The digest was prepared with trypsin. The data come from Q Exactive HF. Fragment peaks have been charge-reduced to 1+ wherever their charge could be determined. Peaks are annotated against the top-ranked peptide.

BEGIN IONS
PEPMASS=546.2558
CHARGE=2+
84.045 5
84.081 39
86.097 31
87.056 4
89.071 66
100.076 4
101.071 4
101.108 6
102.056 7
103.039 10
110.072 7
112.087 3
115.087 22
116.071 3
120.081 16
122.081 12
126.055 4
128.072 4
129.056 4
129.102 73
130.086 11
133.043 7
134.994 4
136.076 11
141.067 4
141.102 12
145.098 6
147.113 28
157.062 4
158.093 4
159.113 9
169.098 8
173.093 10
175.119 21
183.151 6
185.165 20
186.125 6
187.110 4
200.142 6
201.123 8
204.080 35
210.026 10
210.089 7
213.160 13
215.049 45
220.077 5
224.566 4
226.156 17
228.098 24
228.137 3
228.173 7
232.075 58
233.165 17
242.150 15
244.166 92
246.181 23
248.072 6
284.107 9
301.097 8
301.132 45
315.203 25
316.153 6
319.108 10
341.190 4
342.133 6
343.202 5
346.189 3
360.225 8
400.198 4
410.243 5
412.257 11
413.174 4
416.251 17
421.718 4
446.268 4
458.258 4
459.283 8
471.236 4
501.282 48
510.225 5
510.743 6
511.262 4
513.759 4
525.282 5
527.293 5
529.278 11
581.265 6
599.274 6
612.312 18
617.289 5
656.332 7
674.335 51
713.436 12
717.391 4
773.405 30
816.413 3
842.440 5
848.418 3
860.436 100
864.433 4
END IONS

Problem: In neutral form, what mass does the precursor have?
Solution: Taking the proton mass 1.00728 off the m/z and then multiplying by 2 gives 1090.497 Da.

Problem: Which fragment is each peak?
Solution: 84.045 imm. E-18; 84.081 imm. K-17; 101.108 imm. K; 102.056 imm. E; 129.102 y1-18; 130.086 y1-17; 133.043 imm. C(cam); 147.113 y1; 204.080 a2; 226.156 y2-18; 232.075 b2; 244.166 y2; 301.097 b3-18; 315.203 y3; 316.153 internal-SVE; 319.108 b3; 416.251 y4; 421.718 y8-18^2+; 656.332 y6-18; 674.335 y6; 773.405 y7; 860.436 y8

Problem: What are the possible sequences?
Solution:
* AC(cam)SVEETAPK - 99%

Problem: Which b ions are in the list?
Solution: b2 and b3.

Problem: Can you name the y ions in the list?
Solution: y1, y2, y3, y4, y6, y7 and y8.

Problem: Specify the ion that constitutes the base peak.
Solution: You are looking at y8 at m/z 860.436, which corresponds to the last 8 residues (SVEETAPK), charge 1+.

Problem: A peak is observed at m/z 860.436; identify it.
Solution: Peak m/z 860.436 -> y8: the last 8 residues (SVEETAPK), charge 1+.